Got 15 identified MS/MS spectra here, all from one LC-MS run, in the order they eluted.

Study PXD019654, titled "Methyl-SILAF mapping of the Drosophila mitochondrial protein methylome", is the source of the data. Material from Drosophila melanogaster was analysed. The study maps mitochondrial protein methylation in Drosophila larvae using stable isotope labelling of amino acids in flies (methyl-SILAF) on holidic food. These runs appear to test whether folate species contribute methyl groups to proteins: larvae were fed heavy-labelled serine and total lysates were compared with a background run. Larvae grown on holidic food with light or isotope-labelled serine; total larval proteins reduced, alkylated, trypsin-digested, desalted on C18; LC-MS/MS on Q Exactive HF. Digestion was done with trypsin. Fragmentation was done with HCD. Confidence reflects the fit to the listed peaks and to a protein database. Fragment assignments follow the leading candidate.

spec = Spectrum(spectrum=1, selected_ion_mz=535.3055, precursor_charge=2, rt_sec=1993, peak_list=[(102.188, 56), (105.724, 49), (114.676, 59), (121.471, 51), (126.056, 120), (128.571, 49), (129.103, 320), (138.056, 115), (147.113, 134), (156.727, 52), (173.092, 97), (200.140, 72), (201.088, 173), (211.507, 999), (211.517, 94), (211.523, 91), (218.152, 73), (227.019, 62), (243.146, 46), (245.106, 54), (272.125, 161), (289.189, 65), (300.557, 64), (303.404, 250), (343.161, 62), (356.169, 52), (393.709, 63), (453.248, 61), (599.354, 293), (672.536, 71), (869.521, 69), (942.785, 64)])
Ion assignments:
y1 147.11
y2 218.15
y3 289.19
y7 599.35
y10 869.52
b2 201.09
b3 272.13
b4 343.16
y1-18 129.10
y2-18 200.14
b5-18 453.25
a2 173.09
Best candidate: AEAAKPAAAAAK (prob. 0.99)
Modified residues: none
Mass error: +3.4 ppm
Matched intensity: 39%
Measured neutral mass: 1068.596 Da

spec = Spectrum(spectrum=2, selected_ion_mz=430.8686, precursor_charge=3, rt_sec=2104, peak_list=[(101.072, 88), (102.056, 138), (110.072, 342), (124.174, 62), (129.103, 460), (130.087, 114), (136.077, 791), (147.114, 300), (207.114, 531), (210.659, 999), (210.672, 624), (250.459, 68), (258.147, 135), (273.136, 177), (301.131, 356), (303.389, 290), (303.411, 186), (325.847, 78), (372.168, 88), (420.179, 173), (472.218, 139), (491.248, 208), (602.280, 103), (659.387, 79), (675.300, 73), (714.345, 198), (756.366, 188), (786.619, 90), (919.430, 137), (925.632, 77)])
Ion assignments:
y1 147.11
y4 491.25
y6 756.37
y7 919.43
b3 372.17
y1-18 129.10
y1-17 130.09
y2-18 258.15
y5-17 602.28
a2 207.11
internal YH-28 273.14
internal YH 301.13
Q immonium 101.07
E immonium 102.06
H immonium 110.07
Y immonium 136.08
Best candidate: AYHYHQSQEK (prob. 0.90)
Modified residues: none
Mass error: +3.9 ppm
Matched intensity: 57%
Measured neutral mass: 1289.584 Da

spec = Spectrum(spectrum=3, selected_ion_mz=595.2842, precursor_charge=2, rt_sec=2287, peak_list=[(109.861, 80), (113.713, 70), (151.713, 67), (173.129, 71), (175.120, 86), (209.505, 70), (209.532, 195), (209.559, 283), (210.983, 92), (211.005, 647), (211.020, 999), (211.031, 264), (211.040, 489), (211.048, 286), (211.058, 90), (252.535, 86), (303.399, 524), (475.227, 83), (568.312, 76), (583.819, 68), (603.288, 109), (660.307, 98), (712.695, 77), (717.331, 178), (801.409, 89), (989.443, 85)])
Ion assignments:
y1 175.12
y5 475.23
y7 603.29
y8 660.31
y9 717.33
y12 989.44
a2 173.13
Best candidate: ISTGNGGGAGAGDR (prob. 0.90)
Modified residues: none
Mass error: +4.6 ppm
Matched intensity: 13%
Measured neutral mass: 1188.554 Da

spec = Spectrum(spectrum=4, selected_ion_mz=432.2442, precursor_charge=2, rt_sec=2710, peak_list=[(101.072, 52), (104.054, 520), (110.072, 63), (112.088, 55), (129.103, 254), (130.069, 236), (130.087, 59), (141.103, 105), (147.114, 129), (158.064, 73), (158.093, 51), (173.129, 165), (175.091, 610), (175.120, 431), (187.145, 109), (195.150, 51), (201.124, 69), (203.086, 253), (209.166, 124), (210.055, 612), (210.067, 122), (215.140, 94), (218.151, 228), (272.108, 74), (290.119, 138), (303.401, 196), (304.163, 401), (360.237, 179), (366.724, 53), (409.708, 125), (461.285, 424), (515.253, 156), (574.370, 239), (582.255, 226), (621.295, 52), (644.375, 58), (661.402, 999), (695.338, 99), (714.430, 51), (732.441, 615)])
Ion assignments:
y1 175.12
y3 360.24
y4 461.29
y5 574.37
y6 661.40
y7 732.44
y7(2+) 366.72
b2 203.09
b3 290.12
y1-17 158.09
y6-17 644.38
y7-18 714.43
b3-18 272.11
a2 175.09
internal SL-28 173.13
internal LT-28 187.15
internal SL 201.12
internal LT 215.14
M immonium 104.05
R-17 immonium 112.09
Best candidate: MASLTGKR (prob. 0.99)
Modified residues: none
Mass error: +5.1 ppm
Matched intensity: 61%
Measured neutral mass: 862.474 Da

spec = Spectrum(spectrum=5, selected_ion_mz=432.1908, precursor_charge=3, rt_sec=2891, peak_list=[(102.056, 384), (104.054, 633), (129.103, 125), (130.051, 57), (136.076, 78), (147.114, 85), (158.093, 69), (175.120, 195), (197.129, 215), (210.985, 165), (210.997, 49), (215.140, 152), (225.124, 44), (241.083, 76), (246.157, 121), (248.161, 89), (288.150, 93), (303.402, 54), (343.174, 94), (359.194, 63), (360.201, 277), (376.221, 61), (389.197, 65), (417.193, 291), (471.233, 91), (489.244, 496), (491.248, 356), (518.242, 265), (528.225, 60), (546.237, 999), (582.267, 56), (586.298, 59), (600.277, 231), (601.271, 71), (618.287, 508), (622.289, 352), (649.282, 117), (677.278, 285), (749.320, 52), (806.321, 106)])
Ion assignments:
y1 175.12
y2 246.16
y3 360.20
y4 489.24
y5 618.29
b2 288.15
b3 417.19
b4 546.24
b5 677.28
b6 806.32
y1-17 158.09
y3-17 343.17
y4-18 471.23
y5-18 600.28
b4-18 528.23
a3 389.20
a4 518.24
a5 649.28
E immonium 102.06
M immonium 104.05
Best candidate: RMEEMEENAR (prob. 0.99)
Modified residues: none
Mass error: +4.9 ppm
Matched intensity: 70%
Measured neutral mass: 1293.551 Da

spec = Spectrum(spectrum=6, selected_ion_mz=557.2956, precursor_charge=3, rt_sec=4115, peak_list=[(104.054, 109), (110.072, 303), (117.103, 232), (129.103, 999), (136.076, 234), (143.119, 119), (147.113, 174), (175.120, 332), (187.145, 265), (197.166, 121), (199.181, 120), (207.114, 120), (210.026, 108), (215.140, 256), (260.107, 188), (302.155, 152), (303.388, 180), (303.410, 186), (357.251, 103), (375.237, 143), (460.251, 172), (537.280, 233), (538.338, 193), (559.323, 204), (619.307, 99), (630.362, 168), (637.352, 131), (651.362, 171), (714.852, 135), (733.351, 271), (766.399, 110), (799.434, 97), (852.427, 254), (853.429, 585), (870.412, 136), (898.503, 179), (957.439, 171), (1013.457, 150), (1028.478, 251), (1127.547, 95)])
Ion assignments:
y1 175.12
y3 375.24
y5 619.31
y6 733.35
y7 870.41
y8 957.44
y9 1028.48
y10 1127.55
y13(2+) 714.85
internal GIM 302.16
M immonium 104.05
H immonium 110.07
Best candidate: KIGIMVASHNEDTVR (prob. 0.99)
Modified residues: none
Mass error: +1.9 ppm
Matched intensity: 27%
Measured neutral mass: 1668.865 Da

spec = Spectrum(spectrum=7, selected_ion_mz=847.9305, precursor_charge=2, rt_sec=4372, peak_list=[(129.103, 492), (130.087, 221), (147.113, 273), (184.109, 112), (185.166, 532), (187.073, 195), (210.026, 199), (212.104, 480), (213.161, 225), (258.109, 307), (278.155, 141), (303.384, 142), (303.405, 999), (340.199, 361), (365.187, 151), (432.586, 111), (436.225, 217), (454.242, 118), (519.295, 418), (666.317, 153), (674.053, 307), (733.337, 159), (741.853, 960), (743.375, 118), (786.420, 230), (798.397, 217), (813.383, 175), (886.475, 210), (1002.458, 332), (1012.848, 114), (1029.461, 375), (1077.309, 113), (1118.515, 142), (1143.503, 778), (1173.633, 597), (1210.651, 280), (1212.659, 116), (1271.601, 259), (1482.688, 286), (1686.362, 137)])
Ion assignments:
y1 147.11
y2 278.16
y3 365.19
y4 436.23
y6 666.32
y7 813.38
y9 1029.46
y10 1143.50
y11 1271.60
y13 1482.69
y13(2+) 741.85
y14(2+) 798.40
b2 213.16
y1-18 129.10
y1-17 130.09
y13-17(2+) 733.34
a2 185.17
internal PN-28 184.11
internal PN 212.10
internal PNK 340.20
internal PNKN 454.24
Best candidate: VLPNKNSEFTEASMK (prob. 0.99)
Modified residues: none
Mass error: +7.0 ppm
Matched intensity: 57%
Measured neutral mass: 1693.846 Da

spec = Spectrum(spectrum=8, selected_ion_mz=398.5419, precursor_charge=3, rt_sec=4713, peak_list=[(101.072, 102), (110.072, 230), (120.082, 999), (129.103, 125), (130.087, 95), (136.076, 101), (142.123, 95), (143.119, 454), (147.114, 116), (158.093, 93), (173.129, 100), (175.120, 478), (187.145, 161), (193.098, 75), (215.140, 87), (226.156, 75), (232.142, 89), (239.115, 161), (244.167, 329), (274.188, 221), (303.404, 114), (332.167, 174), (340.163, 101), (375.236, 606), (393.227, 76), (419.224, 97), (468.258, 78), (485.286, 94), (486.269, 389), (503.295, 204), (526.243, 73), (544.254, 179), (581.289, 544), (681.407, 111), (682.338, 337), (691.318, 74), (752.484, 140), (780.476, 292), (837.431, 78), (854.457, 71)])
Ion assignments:
y1 175.12
y2 274.19
y3 375.24
y4 503.30
y7 854.46
b3 340.16
b5 544.25
b6 691.32
y1-17 158.09
y4-18 485.29
y4-17 486.27
y7-17 837.43
b5-18 526.24
internal TH 239.12
Q immonium 101.07
H immonium 110.07
F immonium 120.08
Best candidate: TTHFGFQTVR (prob. 0.98)
Modified residues: none
Mass error: +4.2 ppm
Matched intensity: 52%
Measured neutral mass: 1192.604 Da

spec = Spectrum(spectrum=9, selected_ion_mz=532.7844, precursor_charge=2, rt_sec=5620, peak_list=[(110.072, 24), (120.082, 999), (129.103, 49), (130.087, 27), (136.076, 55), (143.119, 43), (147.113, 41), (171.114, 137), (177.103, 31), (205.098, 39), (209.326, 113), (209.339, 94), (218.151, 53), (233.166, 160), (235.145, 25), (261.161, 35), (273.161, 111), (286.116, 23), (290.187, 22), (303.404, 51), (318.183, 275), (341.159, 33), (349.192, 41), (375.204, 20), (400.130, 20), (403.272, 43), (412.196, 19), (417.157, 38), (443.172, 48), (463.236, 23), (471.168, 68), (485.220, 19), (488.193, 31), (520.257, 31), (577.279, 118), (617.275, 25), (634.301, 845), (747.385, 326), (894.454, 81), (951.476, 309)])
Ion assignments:
y1 147.11
y2 218.15
y3 349.19
y4 463.24
y5 520.26
y6 577.28
y7 634.30
y8 747.39
y9 894.45
y10 951.48
b2 171.11
b3 318.18
y1-18 129.10
y1-17 130.09
y7-17 617.28
a2 143.12
a3 290.19
internal GF-28 177.10
internal GF 205.10
internal FL-28 233.17
internal FL 261.16
internal GGGN 286.12
internal GFLG 375.20
F immonium 120.08
Best candidate: IGFLGGGNMAK (prob. 0.99)
Modified residues: none
Mass error: +5.4 ppm
Matched intensity: 83%
Measured neutral mass: 1063.554 Da

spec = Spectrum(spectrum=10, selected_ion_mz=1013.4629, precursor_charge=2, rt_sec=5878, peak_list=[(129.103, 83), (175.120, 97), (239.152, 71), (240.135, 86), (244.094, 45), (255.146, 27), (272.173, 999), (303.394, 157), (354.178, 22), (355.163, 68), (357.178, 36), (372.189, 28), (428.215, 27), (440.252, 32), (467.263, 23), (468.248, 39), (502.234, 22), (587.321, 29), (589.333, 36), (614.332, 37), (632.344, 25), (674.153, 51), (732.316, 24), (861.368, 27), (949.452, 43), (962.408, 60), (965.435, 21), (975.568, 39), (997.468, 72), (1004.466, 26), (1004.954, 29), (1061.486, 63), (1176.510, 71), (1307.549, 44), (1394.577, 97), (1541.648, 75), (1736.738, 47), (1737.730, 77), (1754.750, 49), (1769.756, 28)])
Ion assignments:
y1 175.12
y2 272.17
y6 732.32
y7 861.37
y8 962.41
y9 1061.49
y10 1176.51
y11 1307.55
y12 1394.58
y13 1541.65
y15 1769.76
b3 372.19
b5 632.34
b8 965.44
b15 1754.75
y2-17 255.15
b2-18 239.15
b2-17 240.14
b3-18 354.18
b3-17 355.16
b4-18 467.26
b4-17 468.25
b5-18 614.33
b15-18 1736.74
b15-17 1737.73
precursor-18(2+) 1004.47
precursor-17(2+) 1004.95
Best candidate: QKDIFSMDVTEEESDPR (prob. 0.99)
Modified residues: none
Mass error: +5.7 ppm
Matched intensity: 77%
Measured neutral mass: 2024.911 Da

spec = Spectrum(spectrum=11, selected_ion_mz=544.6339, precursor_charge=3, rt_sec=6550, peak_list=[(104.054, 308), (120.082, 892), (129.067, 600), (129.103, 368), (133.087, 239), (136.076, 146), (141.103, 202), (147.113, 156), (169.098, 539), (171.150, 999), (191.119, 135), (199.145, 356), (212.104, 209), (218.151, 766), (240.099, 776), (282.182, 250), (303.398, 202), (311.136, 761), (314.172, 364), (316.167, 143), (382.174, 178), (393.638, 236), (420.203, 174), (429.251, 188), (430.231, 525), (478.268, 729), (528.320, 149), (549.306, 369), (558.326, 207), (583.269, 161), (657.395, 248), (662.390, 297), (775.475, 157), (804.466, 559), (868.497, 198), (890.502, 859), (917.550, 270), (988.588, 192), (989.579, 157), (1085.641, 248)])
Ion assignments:
y1 147.11
y2 218.15
y4 430.23
y5 558.33
y6 657.40
y7 804.47
y8 917.55
y9 988.59
y10 1085.64
y1-18 129.10
b2-18 240.10
b3-18 311.14
b4-18 382.17
internal PAI 282.18
internal AFP 316.17
internal FPAI 429.25
internal PAIFV 528.32
F immonium 120.08
Best candidate: EQAAFPAIFVKPDAK (prob. 0.99)
Modified residues: none
Mass error: +4.9 ppm
Matched intensity: 47%
Measured neutral mass: 1630.880 Da
Likely also present: VVDLLAPYAK, 2+, precursor 544.82. Ions: b2 199.15, b3 314.17, y4 478.27, y5 549.31, y6 662.39, y7 775.48, y8 890.50

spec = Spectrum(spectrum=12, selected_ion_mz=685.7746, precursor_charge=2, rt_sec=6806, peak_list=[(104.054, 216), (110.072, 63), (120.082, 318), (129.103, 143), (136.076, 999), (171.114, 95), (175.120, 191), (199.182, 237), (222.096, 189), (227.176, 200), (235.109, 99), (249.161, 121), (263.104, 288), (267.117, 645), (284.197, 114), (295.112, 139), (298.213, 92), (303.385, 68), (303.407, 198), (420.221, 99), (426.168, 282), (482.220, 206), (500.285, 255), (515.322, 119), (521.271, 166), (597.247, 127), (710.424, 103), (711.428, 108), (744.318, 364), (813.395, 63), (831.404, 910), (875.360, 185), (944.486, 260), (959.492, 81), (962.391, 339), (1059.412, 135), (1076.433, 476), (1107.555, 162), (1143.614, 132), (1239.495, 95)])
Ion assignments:
y1 175.12
y3 482.22
y4 597.25
y5 744.32
y6 875.36
y7 962.39
y8 1076.43
y9 1239.50
b2 295.11
y8-17 1059.41
a2 267.12
M immonium 104.05
F immonium 120.08
Y immonium 136.08
Best candidate: MYNSMFDC[+57.0215]FR (prob. 0.99)
Modified residues: carbamidomethylation on C8
Mass error: +6.8 ppm
Matched intensity: 49%
Measured neutral mass: 1369.535 Da
Likely also present: FDYIFYTGSTR, 2+, precursor 685.33. Ions: b2 263.10, y4 420.22, b3 426.17, y5 521.27, y7 831.40, y8 944.49, y9 1107.56

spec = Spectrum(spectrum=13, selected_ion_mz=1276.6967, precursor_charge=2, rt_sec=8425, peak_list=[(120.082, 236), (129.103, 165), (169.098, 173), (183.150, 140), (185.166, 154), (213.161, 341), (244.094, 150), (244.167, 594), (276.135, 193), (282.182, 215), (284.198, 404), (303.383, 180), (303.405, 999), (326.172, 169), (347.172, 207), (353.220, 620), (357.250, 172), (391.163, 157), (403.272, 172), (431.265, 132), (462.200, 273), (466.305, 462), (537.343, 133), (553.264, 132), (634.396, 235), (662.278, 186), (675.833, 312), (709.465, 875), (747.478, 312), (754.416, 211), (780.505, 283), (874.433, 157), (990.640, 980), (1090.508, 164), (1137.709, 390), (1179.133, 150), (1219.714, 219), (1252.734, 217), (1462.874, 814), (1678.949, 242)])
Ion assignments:
y2 244.17
y3 357.25
y7 709.47
y8 780.51
y10 990.64
y11 1137.71
y12 1252.73
y14 1462.87
y16 1678.95
b2 213.16
b3 284.20
b4 431.27
b8 874.43
b10 1090.51
y1-18 129.10
a2 185.17
a4 403.27
internal AP 169.10
internal QD 244.09
internal FQ 276.14
internal PIA 282.18
internal DPI 326.17
internal AFQ 347.17
internal IAPA 353.22
internal FQD 391.16
internal AFQD 462.20
internal PALAI 466.31
F immonium 120.08
Best candidate: IVAFQDAETDPIDFPIAPALAIPK (prob. 0.99)
Modified residues: none
Mass error: +8.4 ppm
Matched intensity: 74%
Measured neutral mass: 2551.379 Da

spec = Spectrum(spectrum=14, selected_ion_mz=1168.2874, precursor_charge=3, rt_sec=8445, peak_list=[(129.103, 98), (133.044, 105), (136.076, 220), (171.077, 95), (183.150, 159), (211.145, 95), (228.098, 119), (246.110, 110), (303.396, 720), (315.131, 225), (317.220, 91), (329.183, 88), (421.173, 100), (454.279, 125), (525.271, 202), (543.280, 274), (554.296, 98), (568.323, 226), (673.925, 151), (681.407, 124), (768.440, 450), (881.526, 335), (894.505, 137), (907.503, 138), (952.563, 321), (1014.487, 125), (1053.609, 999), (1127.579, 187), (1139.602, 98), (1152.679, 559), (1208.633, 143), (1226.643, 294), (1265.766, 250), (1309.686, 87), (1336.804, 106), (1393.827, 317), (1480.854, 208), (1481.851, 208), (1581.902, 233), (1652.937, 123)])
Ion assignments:
y3 317.22
y4 454.28
y5 568.32
y6 681.41
y7 768.44
y8 881.53
y9 952.56
y10 1053.61
y11 1152.68
y12 1265.77
y13 1336.80
y14 1393.83
y15 1480.85
y16 1581.90
y17 1652.94
b3 246.11
b6 543.28
b10 1014.49
b11 1127.58
b12 1226.64
y1-18 129.10
b3-18 228.10
b4-18 315.13
b6-18 525.27
b12-18 1208.63
b13-18 1309.69
internal PI-28 183.15
internal PI 211.15
internal ISQ 329.18
internal PISQQ 554.30
C(cam) immonium 133.04
Y immonium 136.08
y15+i 1481.85
Best candidate: SGTSPISQQQLVTSYC[+57.0215]LATSGALVTALSLNHAVK (prob. 0.99)
Modified residues: carbamidomethylation on C16
Mass error: +7.6 ppm
Matched intensity: 84%
Measured neutral mass: 3501.840 Da

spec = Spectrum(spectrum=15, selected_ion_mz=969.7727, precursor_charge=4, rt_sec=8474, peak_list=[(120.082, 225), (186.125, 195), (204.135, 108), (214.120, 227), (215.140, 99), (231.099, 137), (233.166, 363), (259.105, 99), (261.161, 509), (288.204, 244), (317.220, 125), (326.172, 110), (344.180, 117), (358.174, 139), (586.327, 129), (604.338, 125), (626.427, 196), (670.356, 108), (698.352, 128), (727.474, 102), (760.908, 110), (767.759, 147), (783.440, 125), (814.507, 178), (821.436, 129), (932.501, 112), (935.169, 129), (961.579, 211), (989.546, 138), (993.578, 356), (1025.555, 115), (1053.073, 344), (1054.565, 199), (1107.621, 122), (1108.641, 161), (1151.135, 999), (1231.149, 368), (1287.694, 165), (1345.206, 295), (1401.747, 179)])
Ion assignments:
y2 288.20
y12(2+) 760.91
y15(2+) 932.50
y18(2+) 1053.07
y20(2+) 1151.14
y20(3+) 767.76
y21(2+) 1231.15
y22(2+) 1287.69
y23(2+) 1345.21
y24(2+) 1401.75
b2 261.16
b5 604.34
b5-18 586.33
a2 233.17
internal NV-28 186.13
internal NV 214.12
internal LT 215.14
internal TE 231.10
internal SGN 259.11
internal SGNV 358.17
F immonium 120.08
Best candidate: LFLTELSGNVIDLC[+57.0215]PVGALTNKPYSFVARPWEIR (prob. 0.90)
Modified residues: carbamidomethylation on C14
Mass error: +4.5 ppm
Matched intensity: 65%
Measured neutral mass: 3875.062 Da